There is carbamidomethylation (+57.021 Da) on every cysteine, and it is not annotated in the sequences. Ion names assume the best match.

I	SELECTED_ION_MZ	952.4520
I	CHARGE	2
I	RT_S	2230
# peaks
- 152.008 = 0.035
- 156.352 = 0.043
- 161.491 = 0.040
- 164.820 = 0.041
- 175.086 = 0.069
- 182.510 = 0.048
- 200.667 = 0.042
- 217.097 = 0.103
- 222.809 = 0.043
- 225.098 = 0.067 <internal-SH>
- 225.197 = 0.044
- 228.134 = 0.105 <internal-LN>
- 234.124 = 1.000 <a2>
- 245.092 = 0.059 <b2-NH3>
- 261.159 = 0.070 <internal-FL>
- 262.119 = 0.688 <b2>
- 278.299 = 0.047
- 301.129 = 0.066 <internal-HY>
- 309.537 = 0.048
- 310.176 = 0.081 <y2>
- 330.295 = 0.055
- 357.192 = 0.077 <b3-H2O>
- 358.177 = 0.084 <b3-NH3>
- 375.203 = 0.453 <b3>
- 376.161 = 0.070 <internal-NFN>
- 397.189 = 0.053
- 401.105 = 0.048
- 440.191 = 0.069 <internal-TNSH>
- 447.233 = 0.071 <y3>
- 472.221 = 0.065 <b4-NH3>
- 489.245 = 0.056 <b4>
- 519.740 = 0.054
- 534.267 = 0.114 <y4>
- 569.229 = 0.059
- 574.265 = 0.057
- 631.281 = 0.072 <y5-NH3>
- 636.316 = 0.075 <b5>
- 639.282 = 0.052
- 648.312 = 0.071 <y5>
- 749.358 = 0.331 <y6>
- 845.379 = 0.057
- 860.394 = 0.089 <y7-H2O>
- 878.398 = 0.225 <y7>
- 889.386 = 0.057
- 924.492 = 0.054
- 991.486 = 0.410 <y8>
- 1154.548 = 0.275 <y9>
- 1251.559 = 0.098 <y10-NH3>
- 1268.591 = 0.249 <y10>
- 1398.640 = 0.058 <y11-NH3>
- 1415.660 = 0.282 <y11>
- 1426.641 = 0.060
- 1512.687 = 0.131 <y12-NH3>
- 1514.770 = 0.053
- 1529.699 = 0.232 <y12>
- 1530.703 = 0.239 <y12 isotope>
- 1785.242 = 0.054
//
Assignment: NFLNFNYLETNSHYK (0.99)
Mods: none | Monoisotopic mass: 1902.8901 Da | Precursor mass error: -0.3 ppm | Bond coverage: 12 of 14 | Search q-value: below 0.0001 | Taxon: Flavobacterium johnsoniae | Precursor neutral mass: 1902.889 Da

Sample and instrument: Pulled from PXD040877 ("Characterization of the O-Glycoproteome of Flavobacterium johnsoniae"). The sample was obtained from Flavobacterium johnsoniae UW101. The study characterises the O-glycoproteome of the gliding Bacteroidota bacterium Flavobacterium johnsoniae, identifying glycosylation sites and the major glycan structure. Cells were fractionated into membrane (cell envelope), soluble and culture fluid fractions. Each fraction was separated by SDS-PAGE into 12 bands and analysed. Sample conditions: strain: UW101; extract: SDS-PAGE gel bands, trypsin digest. Proteolysis was carried out with trypsin. What were the spectra measured on? Orbitrap Fusion Lumos.